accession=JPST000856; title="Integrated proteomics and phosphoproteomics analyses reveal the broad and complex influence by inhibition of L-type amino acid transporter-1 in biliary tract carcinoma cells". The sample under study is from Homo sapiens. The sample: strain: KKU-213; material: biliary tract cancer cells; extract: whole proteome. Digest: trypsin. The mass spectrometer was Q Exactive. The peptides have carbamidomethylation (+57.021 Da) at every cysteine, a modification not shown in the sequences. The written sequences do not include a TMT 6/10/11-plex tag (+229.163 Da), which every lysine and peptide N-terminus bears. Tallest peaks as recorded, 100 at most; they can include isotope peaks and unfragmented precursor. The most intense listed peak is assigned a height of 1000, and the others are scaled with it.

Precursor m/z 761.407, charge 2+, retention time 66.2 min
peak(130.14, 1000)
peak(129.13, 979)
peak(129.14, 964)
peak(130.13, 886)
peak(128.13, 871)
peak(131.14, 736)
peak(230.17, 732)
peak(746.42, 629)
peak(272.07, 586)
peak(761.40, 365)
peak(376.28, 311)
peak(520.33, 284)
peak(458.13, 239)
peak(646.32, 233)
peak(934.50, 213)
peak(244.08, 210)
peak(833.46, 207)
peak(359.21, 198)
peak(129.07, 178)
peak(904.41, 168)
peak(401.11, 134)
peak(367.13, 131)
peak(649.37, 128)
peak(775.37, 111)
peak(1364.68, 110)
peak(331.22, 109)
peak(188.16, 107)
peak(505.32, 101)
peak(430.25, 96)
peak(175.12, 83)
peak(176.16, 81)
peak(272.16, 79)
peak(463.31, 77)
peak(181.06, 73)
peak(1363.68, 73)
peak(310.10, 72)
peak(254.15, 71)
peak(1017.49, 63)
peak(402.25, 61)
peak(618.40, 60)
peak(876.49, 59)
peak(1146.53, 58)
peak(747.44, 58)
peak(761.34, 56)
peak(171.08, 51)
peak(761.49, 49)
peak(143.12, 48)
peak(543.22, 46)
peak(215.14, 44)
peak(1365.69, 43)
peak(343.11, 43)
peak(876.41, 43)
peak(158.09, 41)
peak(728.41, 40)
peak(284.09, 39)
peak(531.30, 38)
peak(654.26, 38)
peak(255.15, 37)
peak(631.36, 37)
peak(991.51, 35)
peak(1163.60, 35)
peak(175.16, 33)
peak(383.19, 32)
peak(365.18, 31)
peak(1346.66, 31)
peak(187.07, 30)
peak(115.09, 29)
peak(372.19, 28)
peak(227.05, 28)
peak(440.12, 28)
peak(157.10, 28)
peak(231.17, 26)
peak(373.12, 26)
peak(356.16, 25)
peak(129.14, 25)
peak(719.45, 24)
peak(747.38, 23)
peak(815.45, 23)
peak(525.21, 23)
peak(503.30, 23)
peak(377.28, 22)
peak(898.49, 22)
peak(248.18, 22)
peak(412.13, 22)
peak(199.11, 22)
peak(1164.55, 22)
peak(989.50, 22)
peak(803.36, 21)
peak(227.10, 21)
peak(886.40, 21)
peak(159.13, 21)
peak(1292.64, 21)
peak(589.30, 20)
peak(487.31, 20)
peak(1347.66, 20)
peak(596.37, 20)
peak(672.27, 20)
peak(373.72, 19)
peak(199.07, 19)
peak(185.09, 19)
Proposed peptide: EATDEELEK (prob. 0.99)
Modifications: only the fixed ones; Calculated mass: 1520.7976 Da; Explained intensity: 59%; Bond coverage: 8 of 8; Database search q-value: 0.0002; Source protein: Cullin-4B (CUL4B, Q13620); Position in protein: 577-585; Organism: Homo sapiens; Observed mass: 1520.799 Da; Order not shown by the fragments: none
Annotated peaks:
reporter	128.13
reporter	129.13
reporter	129.14
reporter	129.14
reporter	130.13
reporter	130.14
reporter	131.14
intact tag	230.17
intact tag isotope	231.17
a1	331.22
b1	359.21
y1	376.28
y1 isotope	377.28
a2	402.25
b2	430.25
y2-H2O	487.31
a3	503.30
y2	505.32
b3	531.30
y3	618.40
b4	646.32
a5	747.38
b5	775.37
a6	876.41
y5	876.49
b6-H2O	886.40
b6	904.41
a7	989.50
y6	991.51
b7	1017.49
b8	1146.53
y8	1163.60